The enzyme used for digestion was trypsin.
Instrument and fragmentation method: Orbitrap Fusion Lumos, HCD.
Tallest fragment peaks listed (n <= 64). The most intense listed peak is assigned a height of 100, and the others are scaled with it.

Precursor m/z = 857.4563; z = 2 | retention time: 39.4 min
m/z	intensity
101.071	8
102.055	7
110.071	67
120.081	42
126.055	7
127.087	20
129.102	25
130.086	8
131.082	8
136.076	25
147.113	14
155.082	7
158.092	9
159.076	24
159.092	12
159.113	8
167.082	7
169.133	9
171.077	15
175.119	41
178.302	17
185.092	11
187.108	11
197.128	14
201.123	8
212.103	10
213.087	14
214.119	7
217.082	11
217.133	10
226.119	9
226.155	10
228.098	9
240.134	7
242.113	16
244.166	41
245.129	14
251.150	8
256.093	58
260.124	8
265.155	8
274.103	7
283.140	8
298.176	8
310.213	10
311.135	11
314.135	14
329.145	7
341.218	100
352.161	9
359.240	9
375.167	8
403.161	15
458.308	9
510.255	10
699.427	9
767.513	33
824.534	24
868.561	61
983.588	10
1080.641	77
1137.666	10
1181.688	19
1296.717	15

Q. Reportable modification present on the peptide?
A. None to report.

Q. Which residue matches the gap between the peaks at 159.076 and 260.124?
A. The two peaks differ by 101.048; this matches threonine (T), residue mass 101.048.

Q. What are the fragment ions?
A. y(1) +R (175.119); y(3) +AI (359.240); y(4) +V (458.308); y(7) +PVI (767.513); y(8) +T (868.561); y(9) +D (983.588); y(10) +P (1080.641); y(11) +T (1181.688); y(12) +D (1296.717); b(2) +TG (159.076); b(3) +T (260.124); y(1)-17 (158.092); b(3)-18 (242.113); b(4)-18 (329.145); a(2) (131.082); internal SAD-18 (256.093); internal SAD (274.103); internal TPV (298.176); internal PVI (310.213); internal DTP (314.135); internal PDTPV (510.255)

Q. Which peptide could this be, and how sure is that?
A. TGTSADTPDTPVIVAIR
Posterior probability: 99%

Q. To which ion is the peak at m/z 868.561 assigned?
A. The signal at m/z 868.561 is annotated y(8): the last 8 residues (TPVIVAIR), charge 1+.